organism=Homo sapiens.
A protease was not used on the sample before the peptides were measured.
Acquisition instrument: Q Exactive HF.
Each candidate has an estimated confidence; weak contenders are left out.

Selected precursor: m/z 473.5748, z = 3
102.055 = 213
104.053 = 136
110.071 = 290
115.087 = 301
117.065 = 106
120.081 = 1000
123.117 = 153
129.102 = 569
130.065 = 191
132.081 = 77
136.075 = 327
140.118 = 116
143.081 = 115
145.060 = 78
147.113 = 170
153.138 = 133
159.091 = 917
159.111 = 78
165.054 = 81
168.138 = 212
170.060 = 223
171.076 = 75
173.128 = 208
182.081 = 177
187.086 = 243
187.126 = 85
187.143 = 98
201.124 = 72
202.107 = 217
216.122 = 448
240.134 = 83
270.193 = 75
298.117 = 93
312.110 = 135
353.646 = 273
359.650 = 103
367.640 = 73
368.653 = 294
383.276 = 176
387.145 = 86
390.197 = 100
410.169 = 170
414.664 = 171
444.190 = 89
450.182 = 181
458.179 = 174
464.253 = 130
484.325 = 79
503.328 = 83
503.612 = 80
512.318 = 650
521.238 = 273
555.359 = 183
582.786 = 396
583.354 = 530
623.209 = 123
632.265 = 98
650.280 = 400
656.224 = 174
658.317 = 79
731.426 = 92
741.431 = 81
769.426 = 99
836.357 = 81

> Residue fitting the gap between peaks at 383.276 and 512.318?
A residue mass of 129.043, that of glutamate (E), matches the observed gap of 129.042.

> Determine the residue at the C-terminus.
K, that is, lysine.

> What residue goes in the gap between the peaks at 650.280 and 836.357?
The spacing of 186.077 matches tryptophan (W), whose residue mass is 186.079.

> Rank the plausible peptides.
RILEAWEMNEK
Match confidence: very high

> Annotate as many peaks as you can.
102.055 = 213 imm E
104.053 = 136 imm M
110.071 = 290 ?
115.087 = 301 ?
117.065 = 106 ?
120.081 = 1000 ?
123.117 = 153 ?
129.102 = 569 y1-H2O+
130.065 = 191 ?
132.081 = 77 ?
136.075 = 327 ?
140.118 = 116 ?
143.081 = 115 ?
145.060 = 78 ?
147.113 = 170 y1+
153.138 = 133 ?
159.091 = 917 imm W
159.111 = 78 ?
165.054 = 81 ?
168.138 = 212 ?
170.060 = 223 ?
171.076 = 75 ?
173.128 = 208 ?
182.081 = 177 ?
187.086 = 243 y3-NH3++
187.126 = 85 ?
187.143 = 98 ?
201.124 = 72 ?
202.107 = 217 ?
216.122 = 448 ?
240.134 = 83 ?
270.193 = 75 b2+
298.117 = 93 ?
312.110 = 135 ?
353.646 = 273 ?
359.650 = 103 ?
367.640 = 73 ?
368.653 = 294 ?
383.276 = 176 b3+
387.145 = 86 ?
390.197 = 100 y3+
410.169 = 170 y6-NH3++
414.664 = 171 ?
444.190 = 89 ?
450.182 = 181 ?
458.179 = 174 ?
464.253 = 130 ?
484.325 = 79 a4+
503.328 = 83 ?
503.612 = 80 ?
512.318 = 650 b4+
521.238 = 273 y4+
555.359 = 183 a5+
582.786 = 396 ?
583.354 = 530 b5+
623.209 = 123 ?
632.265 = 98 y5-H2O+
650.280 = 400 y5+
656.224 = 174 ?
658.317 = 79 ?
731.426 = 92 ?
741.431 = 81 ?
769.426 = 99 ?
836.357 = 81 y6+